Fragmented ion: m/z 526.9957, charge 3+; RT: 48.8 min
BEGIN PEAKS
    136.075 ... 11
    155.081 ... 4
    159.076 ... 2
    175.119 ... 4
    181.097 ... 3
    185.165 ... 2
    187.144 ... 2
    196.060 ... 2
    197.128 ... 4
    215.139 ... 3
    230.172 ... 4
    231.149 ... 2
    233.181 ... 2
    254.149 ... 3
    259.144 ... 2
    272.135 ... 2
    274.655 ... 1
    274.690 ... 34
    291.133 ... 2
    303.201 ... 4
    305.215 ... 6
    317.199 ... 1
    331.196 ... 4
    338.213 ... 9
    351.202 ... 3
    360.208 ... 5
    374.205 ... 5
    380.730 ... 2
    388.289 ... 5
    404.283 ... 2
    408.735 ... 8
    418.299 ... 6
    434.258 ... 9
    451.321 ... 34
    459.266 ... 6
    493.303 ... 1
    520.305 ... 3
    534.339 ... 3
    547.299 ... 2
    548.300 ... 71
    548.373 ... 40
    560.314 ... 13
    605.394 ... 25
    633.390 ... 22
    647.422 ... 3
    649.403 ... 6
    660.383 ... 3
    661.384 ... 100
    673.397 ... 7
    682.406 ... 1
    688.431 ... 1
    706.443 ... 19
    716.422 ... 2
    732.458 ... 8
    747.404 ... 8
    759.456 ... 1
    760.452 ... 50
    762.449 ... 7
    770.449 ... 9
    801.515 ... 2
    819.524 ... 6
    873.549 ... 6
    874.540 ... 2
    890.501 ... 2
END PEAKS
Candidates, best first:
#1 (+304.21)-ENLVLTGPK(+304.21) - high
Modifications: a TMTpro tag on the N-terminus and a TMTpro tag on K9; Molecular formula: C59[13C]14H125N13[15N]4O20; Error: +0.9 ppm; Share of listed intensity explained: 72%; Bond coverage: 8 of 8; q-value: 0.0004; Protein: 3'-5' RNA helicase YTHDC2 (YTHDC2, Q9H6S0); Protein's organism: Homo sapiens; Order not fixed by the main ion series: none
Labelled peaks: int GP 155.081, int TG 159.076, int LT-CO 187.144, int LT-H2O 197.128, int LT 215.139, y2 2+ 274.690, y3 2+ 303.201, intact tag 305.215, b1 434.258, y1 451.321, a2 520.305, b2 548.300, y2 548.373, y3 605.394, a3 633.390, b3 661.384, y4-H2O 688.431, y4 706.443, a4 732.458, b4 760.452, y5-H2O 801.515, y5 819.524

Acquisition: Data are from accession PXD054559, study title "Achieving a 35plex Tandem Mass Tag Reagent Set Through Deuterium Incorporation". The sample material stems from Homo sapiens. The sample was digested using trypsin. Fragmented by HCD.